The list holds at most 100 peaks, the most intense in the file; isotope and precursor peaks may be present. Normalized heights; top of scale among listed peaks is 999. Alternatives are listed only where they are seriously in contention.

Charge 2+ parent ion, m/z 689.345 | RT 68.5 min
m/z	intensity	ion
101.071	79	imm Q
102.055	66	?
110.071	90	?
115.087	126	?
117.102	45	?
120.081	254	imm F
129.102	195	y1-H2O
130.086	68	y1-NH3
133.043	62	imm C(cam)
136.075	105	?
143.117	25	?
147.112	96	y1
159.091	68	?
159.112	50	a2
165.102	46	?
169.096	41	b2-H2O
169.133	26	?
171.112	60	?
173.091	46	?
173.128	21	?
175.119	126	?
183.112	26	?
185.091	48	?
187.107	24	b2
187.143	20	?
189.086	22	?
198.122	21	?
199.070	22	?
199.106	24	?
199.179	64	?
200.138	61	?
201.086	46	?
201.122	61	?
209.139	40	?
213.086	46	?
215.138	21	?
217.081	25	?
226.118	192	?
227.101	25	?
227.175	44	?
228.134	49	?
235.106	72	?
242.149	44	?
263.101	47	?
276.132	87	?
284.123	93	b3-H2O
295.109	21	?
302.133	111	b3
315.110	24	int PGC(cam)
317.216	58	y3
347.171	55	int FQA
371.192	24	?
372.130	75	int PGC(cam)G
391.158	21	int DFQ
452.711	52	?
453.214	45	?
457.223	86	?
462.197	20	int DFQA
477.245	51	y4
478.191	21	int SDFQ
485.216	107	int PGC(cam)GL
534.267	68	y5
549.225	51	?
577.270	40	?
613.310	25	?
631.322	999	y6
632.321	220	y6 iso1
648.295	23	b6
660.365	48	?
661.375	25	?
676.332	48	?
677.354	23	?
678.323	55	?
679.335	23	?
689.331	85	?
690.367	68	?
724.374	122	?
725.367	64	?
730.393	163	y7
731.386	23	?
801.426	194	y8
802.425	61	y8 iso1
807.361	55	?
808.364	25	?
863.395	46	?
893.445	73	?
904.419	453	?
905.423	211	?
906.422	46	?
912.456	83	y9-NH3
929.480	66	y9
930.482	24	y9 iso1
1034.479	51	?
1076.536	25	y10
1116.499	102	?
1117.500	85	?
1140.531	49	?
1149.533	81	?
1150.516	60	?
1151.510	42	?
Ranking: {"VSDFQAVPGC(cam)GLK": "firm, 99%"}
Molecular formula: C60H96N16O19S
Calculated mass: 1376.6758 Da
Share of listed intensity explained: 45%
Bond coverage: 10 of 12
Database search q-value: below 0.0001
Protein's organism: Mytilus edulis

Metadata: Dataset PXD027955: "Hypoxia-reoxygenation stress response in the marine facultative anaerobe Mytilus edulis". The sample was prepared from Mytilus edulis. The sample was digested using trypsin. The instrument in this experiment was Q Exactive.